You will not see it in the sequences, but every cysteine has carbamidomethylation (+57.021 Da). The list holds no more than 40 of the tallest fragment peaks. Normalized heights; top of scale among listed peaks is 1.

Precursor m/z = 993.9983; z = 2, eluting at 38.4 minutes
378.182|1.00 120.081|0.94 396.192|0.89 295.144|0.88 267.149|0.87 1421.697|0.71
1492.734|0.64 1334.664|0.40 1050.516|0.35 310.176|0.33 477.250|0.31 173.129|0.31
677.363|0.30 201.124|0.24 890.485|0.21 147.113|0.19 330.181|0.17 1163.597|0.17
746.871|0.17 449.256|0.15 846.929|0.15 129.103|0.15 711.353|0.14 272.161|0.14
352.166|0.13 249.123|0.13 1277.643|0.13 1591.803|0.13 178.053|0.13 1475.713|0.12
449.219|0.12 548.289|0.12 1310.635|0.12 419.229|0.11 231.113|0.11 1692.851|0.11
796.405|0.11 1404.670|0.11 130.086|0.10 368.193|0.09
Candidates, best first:
  FFTVASGNLCGRPGNVYK, 99%
Modifications: only the fixed ones
Error: +2.0 ppm
Share of listed intensity explained: 94%
Stretches of unproven order: G11-R12, P13-V16
Interpreted peaks:
378.182|1.00[b3-H2O] 120.081|0.94[imm(F)] 396.192|0.89[b3] 295.144|0.88[b2] 267.149|0.87[a2] 1421.697|0.71[y13]
1492.734|0.64[y14] 1334.664|0.40[y12] 1050.516|0.35[y9] 310.176|0.33[y2] 477.250|0.31[b4-H2O] 173.129|0.31[internal TV-CO]
677.363|0.30[y6] 201.124|0.24[internal TV] 890.485|0.21[y8] 147.113|0.19[y1] 330.181|0.17[n/a] 1163.597|0.17[y10]
746.871|0.17[y14++] 449.256|0.15[n/a] 846.929|0.15[y16++] 129.103|0.15[y1-H2O] 711.353|0.14[y13++] 272.161|0.14[internal TVA]
352.166|0.13[n/a] 249.123|0.13[internal FT] 1277.643|0.13[y11] 1591.803|0.13[y15] 178.053|0.13[n/a] 1475.713|0.12[y14-NH3]
449.219|0.12[n/a] 548.289|0.12[b5-H2O] 1310.635|0.12[b12] 419.229|0.11[internal FTVA] 231.113|0.11[internal FT-H2O] 1692.851|0.11[y16]
796.405|0.11[y15++] 1404.670|0.11[y13-NH3] 130.086|0.10[y1-NH3] 368.193|0.09[a3]

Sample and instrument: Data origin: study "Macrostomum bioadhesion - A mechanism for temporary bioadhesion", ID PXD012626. The sample derives from Macrostomum lignano. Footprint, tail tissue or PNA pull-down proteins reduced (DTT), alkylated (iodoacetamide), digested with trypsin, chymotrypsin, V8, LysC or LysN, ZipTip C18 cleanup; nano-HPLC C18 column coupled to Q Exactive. The sample: strain: DV1; material: tail tissue; extract: deglycosylated. Protease: trypsin. Fragmentation: HCD; instrument: Q Exactive.